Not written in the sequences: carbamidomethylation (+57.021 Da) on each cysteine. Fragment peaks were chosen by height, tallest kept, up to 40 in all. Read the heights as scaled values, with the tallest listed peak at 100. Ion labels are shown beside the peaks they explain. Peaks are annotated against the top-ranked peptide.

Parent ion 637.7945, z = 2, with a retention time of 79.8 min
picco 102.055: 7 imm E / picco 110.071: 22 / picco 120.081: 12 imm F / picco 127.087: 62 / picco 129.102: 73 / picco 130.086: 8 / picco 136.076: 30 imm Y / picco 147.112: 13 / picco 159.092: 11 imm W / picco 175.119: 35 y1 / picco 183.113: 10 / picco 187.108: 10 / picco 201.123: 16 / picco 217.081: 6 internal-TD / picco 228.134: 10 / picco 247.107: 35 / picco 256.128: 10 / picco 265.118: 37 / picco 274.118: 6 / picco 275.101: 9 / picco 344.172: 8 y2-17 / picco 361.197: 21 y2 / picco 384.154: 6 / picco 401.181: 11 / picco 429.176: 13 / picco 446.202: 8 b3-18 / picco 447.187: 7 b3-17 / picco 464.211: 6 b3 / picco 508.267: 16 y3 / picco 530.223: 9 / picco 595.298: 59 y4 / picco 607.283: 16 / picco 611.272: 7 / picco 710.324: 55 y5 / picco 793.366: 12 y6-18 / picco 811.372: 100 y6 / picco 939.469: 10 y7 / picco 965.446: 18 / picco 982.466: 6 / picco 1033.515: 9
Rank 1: [Carbamyl]-EYKTDSFWR - probable, 95%
Mods: carbamylation on the N-terminus
Theoretical neutral mass: 1273.5728 Da
Precursor error: +1.3 ppm
Protein's organism: Homo sapiens
Neutral mass: 1273.574 Da
Residues the ladder does not order: E1-Y2

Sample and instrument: The analysed material came from Homo sapiens. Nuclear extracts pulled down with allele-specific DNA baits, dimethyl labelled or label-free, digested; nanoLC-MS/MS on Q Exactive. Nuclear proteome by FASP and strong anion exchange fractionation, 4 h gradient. Sample details: strain: LoVo. Proteins were subjected to digestion with trypsin. Fragmentation used: HCD.